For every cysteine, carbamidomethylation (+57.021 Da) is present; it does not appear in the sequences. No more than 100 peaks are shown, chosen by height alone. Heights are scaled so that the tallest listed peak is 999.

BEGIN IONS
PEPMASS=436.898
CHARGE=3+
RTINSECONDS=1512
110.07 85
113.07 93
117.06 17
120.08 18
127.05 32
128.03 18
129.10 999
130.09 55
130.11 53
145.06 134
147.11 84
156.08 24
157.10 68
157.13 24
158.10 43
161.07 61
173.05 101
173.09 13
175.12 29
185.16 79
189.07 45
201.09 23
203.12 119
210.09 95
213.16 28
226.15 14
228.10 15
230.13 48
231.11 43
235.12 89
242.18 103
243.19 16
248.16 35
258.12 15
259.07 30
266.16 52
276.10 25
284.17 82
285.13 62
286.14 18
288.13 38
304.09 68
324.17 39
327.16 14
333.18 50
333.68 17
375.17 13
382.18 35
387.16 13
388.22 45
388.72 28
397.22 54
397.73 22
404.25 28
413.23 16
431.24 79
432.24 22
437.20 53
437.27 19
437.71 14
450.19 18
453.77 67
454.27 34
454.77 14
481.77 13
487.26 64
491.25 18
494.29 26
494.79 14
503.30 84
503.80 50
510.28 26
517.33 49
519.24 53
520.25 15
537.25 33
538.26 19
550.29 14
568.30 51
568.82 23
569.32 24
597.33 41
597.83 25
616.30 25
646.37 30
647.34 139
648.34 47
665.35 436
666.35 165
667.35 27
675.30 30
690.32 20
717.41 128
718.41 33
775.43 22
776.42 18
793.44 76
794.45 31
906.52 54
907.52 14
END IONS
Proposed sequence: N[Deamidated]GMVLKPHFHK, probability 99%
Mods: deamidation on N1
Elemental formula: C60H93N17O14S
Intensity explained: 59%
Cleavages seen: 10 of 10
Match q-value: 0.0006
Protein: Large ribosomal subunit protein eL13 (RPL13, P26373)
Protein positions: 6-16
Species: Homo sapiens
Precursor neutral mass: 1307.672 Da
Stretches of unproven order: none
Peak identities: y1 at 147.11, y2 at 284.17, y3 at 431.24, y4 at 568.30, y5 at 665.35, y5++ at 333.18, y6 at 793.44, y6++ at 397.22, y7 at 906.52, y7++ at 453.77, y8++ at 503.30, y9++ at 568.82, y10++ at 597.33, b2 at 173.05, b3 at 304.09, y1-H2O at 129.10, y1-NH3 at 130.09, y2-H2O at 266.16, y6-NH3 at 776.42, a2 at 145.06, a3 at 276.10, internal-GMV at 288.13, internal-PHF at 382.18, internal-KPHF at 510.28, internal-PHFH at 519.24, imm. H at 110.07, imm. F at 120.08, y1-H2O iso1 at 130.11, y5++ iso1 at 333.68, y6++ iso1 at 397.73, y3 iso1 at 432.24, y7++ iso1 at 454.27, y7++ iso2 at 454.77, y8++ iso1 at 503.80, internal-PHFH iso1 at 520.25, y10++ iso1 at 597.83, y5 iso1 at 666.35, y5 iso2 at 667.35, y6 iso1 at 794.45, y7 iso1 at 907.52

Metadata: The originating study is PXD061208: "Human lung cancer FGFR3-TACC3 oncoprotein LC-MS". Derived from Homo sapiens. RIPA lysis, anti-FLAG M2 bead immunoprecipitation, FASP trypsin digestion; nanoLC (C18, 60 min gradient) on Orbitrap Exploris 480 with FAIMS (-40/-60 V), DDA HCD, label-free. Experimental condition: strain: A549; material: cell lysate immunoprecipitate; extract: anti-FLAG immunoprecipitation. Cleavage enzyme: trypsin. Spectra were acquired by HCD fragmentation; the instrument was Orbitrap Exploris 480.